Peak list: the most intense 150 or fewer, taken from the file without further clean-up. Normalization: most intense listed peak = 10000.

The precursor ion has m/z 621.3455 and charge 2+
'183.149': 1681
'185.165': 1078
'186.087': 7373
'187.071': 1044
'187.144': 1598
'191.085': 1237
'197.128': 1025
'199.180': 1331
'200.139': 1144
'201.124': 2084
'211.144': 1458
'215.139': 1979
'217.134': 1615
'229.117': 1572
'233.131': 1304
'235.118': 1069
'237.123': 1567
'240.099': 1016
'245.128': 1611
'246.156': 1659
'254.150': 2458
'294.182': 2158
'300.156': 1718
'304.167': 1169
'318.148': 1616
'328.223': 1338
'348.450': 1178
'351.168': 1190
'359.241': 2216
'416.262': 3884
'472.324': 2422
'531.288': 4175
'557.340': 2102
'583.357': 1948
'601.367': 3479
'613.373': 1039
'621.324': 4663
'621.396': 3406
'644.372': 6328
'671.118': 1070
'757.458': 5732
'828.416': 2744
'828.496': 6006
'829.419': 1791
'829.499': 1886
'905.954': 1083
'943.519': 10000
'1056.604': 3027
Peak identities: 416.262 y3 | 531.288 y4 | 644.372 y5 | 757.458 y6 | 828.496 y7 | 943.519 y8 | 1056.604 y9 | 186.087 b2 | 187.071 internal DA | 201.124 internal ID-CO | 229.117 internal ID | 300.156 internal IDA | 829.499 y7 M+1
Assignment: ANIDALIDQLR 99%
Bond coverage: 7 of 10; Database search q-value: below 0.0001; From protein: CRISPR-associated helicase Cas3 (CT1135, Q8KDB9); Position in protein: 594-604; Measured neutral mass: 1240.676 Da

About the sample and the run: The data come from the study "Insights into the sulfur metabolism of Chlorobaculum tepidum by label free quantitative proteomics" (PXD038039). The sample under study is from Chlorobaculum tepidum TLS. Sample conditions: material: whole cell lysate; time: 40 hours post incubation. The digestion used trypsin. Fragmented by HCD.